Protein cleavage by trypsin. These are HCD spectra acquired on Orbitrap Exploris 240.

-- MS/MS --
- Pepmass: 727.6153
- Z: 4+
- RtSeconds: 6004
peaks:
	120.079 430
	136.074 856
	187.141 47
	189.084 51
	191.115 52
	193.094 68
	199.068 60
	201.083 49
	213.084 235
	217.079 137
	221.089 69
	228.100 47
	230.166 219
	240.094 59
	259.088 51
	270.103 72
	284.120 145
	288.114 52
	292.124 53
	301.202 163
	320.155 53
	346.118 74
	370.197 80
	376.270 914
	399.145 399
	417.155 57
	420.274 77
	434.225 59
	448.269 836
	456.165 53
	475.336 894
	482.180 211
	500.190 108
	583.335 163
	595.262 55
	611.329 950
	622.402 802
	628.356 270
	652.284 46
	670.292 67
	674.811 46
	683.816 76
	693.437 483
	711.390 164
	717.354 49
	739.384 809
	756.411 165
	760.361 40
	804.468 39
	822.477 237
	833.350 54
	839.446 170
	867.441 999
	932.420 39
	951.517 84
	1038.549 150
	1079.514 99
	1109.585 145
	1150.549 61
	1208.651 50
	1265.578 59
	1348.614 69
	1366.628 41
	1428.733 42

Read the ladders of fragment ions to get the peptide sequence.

Precursor: m/z 727.6153; charge: 4+; neutral mass: 2906.432 Da.

Start at 19.018 (water plus a proton) and follow the y series from the C-terminus:
y1 376.270: +357.252 = K(+229.16)
y2 475.336: +99.066 = V
y3 622.402: +147.066 = F
y4 693.437: +71.035 = A
y5 822.477: +129.040 = E
y6 951.517: +129.040 = E
y7 1038.549: +87.032 = S
y8 1109.585: +71.036 = A
y9 1208.651: +99.066 = V
y11 1428.733: +220.082 = a gap that may be G + Y (this step gives no order)
MH+ exceeds the last y ion by 1478.71, corresponding to unidentified residues

b series read N-terminus first; origin at a proton (1.007):
b1 301.202: +300.195 = A with the terminal +229.16
b2 448.269: +147.067 = F
b3 611.329: +163.060 = Y
b4 739.384: +128.055 = Q
b5 867.441: +128.057 = Q
b7 1079.514: +212.073 = a gap that may be D + P (this step gives no order)
b8 1150.549: +71.035 = A
b9 1265.578: +115.029 = D
b10 1366.628: +101.050 = T

Between the cleavages of b 1366.628 and y 1428.733, by the precursor mass: 113.09 = L/I

That gives [TMT6plex]-AFYQQ<212.073>ADTL<220.082>VASEEAFVK[TMT6plex]; these steps do not settle the rest. L = Leu or Ile.

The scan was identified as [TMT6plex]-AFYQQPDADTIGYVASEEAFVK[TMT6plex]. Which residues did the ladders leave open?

212.073 = PD (calculated 212.080)
220.082 = GY (calculated 220.085)
The whole peptide comes to 2906.474 Da, against 2906.432 measured.

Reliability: secure
Assignments: 867.441: b5, 611.329: b3, 376.270: y1, 475.336: y2, 136.074: immonium Y, 448.269: b2, 739.384: b4, 622.402: y3, 693.437: y4, 120.079: immonium F, 399.145: int(PDAD), 822.477: y5, 213.084: int(PD), 230.166: whole tag, 839.446: a5, 711.390: a4, 583.335: a3, 301.202: b1, 1038.549: y7, 1109.585: y8, 284.120: int(PDA), 217.079: int(DT), 500.190: int(PDADT), 1079.514: b7, 951.517: y6, 420.274: a2, 346.118: int(SEE), 270.103: int(ADT-H2O), 221.089: int(GY), 1348.614: b10-H2O, 193.094: int(GY-CO), 1150.549: b8, 199.068: int(DT-H2O), 1265.578: b9, 417.155: int(ASEE), 292.124: int(YQ), 320.155: int(GYV), 288.114: int(ADT), 189.084: int(DT-CO), 259.088: int(EE), 1208.651: y9, 201.083: int(EA), 1428.733: y11, 1366.628: b10, 804.468: y5-H2O